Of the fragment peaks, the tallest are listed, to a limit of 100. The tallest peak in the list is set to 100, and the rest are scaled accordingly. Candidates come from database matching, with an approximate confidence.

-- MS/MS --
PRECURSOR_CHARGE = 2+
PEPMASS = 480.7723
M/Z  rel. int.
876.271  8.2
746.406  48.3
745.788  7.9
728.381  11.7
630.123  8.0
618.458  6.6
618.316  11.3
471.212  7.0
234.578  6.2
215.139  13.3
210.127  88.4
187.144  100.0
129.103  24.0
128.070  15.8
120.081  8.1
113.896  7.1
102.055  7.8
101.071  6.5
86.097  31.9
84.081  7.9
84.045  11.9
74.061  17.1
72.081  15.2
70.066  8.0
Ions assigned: no assignments
ID: none found

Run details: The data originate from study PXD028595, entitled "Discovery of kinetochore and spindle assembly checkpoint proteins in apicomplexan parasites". The sample originates from Plasmodium berghei anka. The sample: strain: ANKA; extract: immunoprecipitation (on-bead digest). Recorded on Q Exactive HF.